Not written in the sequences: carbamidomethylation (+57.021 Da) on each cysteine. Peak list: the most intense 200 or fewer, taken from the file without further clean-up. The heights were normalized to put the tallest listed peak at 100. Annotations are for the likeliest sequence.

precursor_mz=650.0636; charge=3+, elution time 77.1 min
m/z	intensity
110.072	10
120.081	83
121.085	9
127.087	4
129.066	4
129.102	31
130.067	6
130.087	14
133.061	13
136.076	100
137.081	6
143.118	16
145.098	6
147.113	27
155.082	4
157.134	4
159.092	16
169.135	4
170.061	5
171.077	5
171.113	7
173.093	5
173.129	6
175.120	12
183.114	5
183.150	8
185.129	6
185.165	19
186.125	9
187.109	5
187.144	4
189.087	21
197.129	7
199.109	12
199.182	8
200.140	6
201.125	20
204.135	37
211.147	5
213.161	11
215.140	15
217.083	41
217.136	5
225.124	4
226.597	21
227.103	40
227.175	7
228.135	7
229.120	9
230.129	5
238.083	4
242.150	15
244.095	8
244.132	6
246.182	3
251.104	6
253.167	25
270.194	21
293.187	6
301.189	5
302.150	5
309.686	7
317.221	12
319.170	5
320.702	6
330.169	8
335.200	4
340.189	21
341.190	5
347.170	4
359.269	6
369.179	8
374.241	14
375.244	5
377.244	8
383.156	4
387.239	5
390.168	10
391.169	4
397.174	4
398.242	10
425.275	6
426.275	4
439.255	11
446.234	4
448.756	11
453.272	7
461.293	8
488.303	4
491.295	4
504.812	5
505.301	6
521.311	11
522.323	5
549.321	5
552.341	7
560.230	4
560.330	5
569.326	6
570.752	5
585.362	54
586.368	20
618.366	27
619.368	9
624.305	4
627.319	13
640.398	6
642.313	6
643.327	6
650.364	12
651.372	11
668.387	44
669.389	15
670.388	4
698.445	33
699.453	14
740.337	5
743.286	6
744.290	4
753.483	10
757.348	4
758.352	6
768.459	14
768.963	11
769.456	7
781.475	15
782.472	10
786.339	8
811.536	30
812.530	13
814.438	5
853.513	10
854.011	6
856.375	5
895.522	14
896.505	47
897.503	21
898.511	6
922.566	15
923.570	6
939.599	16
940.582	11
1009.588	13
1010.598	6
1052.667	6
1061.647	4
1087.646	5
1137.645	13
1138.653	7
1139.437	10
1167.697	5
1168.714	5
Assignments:
147.113	y(1) +K
246.182	y(2) +V
359.269	y(3) +L
488.303	y(4) +E
585.362	y(5) +P
293.187	y(5)²⁺
698.445	y(6) +L
811.536	y(7) +I
939.599	y(8) +Q
1052.667	y(9) +L
1167.697	y(10) +N(deam)
270.194	b(2) +IR
521.311	b(5) +PPG
668.387	b(6) +F
781.475	b(7) +I
896.505	b(8) +N(deam)
448.756	b(8)²⁺
1009.588	b(9) +L
505.301	b(9)²⁺
1137.645	b(10) +Q
569.326	b(10)²⁺
129.102	y(1)-H2O
130.087	y(1)-NH3
922.566	y(8)-NH3
461.293	y(8)-H2O²⁺
253.167	b(2)-NH3
127.087	b(2)-NH3²⁺
175.120	b(3)-H2O²⁺
560.330	b(10)-H2O²⁺
640.398	a(6)
753.483	a(7)
302.150	int. PGF
340.189	int. LPE
439.255	int. PELV
453.272	int. ILPE
627.319	int. PPGFIN(deam)
120.081	Imm-F
121.085	Imm-F+i
341.190	int. LPE+i
586.368	y(5)+i
669.389	b(6)+i
670.388	b(6)+2i
699.453	y(6)+i
782.472	b(7)+i
897.503	b(8)+i
898.511	b(8)+2i
923.570	y(8)-NH3+i
1010.598	b(9)+i
1138.653	b(10)+i
Best hit: IRPPGFIN(deam)LQILPELVK
Chance of being right: 99%
Mods: deamidation on N8
Monoisotopic mass: 1947.1557 Da
Backbone bonds with an ion: 13 of 16
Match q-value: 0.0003
Protein's organism: Arabidopsis thaliana

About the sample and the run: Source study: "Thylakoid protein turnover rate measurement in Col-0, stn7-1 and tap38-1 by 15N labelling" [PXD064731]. The sample comes from Arabidopsis thaliana. The sample: strain: Col-0; genotype: wild type; treatment: 15N metabolic labelling. Proteolysis was carried out with trypsin. Fragment spectra were generated by HCD and measured on Orbitrap Exploris 240.